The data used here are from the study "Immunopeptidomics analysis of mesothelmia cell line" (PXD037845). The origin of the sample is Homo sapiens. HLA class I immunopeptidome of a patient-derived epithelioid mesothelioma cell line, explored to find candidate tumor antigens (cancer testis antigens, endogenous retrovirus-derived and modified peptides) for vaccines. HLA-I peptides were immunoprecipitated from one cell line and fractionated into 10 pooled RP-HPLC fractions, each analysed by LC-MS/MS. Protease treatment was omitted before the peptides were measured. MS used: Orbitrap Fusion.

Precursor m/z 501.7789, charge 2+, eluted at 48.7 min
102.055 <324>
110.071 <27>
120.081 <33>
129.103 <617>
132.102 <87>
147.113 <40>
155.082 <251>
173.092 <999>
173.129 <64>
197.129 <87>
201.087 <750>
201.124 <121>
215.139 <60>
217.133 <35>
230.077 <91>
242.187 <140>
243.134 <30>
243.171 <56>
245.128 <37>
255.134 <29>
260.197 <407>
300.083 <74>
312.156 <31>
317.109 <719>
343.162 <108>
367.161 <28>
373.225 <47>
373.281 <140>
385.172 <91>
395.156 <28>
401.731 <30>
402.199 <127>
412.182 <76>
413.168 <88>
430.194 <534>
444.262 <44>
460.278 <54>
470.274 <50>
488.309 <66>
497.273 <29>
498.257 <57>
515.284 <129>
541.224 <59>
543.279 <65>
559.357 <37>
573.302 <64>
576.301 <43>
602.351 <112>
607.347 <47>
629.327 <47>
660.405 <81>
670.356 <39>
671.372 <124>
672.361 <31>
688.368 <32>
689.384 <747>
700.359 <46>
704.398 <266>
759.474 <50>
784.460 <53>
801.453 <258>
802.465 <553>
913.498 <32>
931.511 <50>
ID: AEISNDLKI [99%]
Elemental formula: C43H75N11O16; Calculated mass: 1001.5393 Da; Mass error: +3.9 ppm; Bond coverage: 8 of 8; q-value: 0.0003; From protein: Ataxin-1 (ATXN1, P54253); Organism: Homo sapiens; Observed mass: 1001.543 Da
Ions assigned:
132.102 → y1
260.197 → y2
373.281 → y3
488.309 → y4
602.351 → y5
689.384 → y6
802.465 → y7
931.511 → y8
201.087 → b2
242.187 → y2-H2O
243.171 → y2-NH3
671.372 → y6-H2O
672.361 → y6-NH3
784.460 → y7-H2O
913.498 → y8-H2O
173.092 → a2
173.129 → int IS-CO
201.124 → int IS
215.139 → int EI-CO
230.077 → int ND
243.134 → int EI
317.109 → int SND
343.162 → int NDL
430.194 → int ISND
102.055 → imm. E
Looks chimeric with: AEPPFKAEI, charge 2, m/z 501.27; its peaks: y4 460.278, y5 607.347, b6 670.356, y6 704.398, y7 801.453